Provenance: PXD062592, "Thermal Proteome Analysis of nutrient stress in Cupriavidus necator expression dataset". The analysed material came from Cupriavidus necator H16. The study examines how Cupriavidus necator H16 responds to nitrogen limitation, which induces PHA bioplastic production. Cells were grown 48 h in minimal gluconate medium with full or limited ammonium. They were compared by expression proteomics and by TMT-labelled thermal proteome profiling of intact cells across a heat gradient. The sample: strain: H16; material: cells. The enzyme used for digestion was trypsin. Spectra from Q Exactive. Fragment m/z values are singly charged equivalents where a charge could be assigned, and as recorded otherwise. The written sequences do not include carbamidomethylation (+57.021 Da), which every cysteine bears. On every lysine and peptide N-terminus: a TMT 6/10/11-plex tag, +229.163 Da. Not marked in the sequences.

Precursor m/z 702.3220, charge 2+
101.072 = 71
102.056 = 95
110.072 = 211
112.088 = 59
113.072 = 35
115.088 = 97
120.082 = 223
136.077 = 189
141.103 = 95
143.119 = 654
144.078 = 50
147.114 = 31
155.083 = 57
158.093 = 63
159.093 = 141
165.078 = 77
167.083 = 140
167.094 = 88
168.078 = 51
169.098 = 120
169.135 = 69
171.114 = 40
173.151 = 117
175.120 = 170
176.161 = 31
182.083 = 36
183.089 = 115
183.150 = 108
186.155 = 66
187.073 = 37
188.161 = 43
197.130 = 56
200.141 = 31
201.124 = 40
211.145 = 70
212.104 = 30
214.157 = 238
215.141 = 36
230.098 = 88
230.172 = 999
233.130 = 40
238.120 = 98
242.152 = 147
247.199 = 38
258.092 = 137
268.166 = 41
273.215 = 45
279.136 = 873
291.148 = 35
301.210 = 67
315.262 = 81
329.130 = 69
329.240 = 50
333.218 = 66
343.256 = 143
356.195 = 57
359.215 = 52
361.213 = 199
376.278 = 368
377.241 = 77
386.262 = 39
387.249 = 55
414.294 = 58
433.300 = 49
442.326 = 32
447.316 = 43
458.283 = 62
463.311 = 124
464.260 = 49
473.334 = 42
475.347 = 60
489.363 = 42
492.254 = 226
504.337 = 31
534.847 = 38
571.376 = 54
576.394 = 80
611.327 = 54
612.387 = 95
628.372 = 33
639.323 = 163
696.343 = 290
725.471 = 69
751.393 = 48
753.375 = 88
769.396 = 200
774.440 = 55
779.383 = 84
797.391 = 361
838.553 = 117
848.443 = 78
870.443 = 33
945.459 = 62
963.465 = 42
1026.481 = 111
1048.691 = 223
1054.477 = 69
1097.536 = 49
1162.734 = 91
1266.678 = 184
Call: MMFGTPCAPY
Conf.: 99%
Modified residues: only the fixed ones
Elemental formula: C60[13C]4H95N12[15N]O16S3
Theoretical neutral mass: 1402.6286 Da
Precursor error: +0.6 ppm
Intensity explained: 38%
Backbone bonds with an ion: 8 of 9
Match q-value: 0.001
Organism: Cupriavidus necator
Peptide ends: one end was not made by the enzyme
Ions assigned: {"F immonium": 120.082, "Y immonium": 136.077, "y1+": 182.083, "cleaved tag": 230.172, "y2+": 279.136, "internal PCA": 329.130, "a1+": 333.218, "b1+": 361.213, "a2+": 464.260, "b2+": 492.254, "a3+": 611.327, "b3+": 639.323, "b4+": 696.343, "a5+": 769.396, "b5-H2O+": 779.383, "b5+": 797.391, "a7+": 1026.481, "b7+": 1054.477}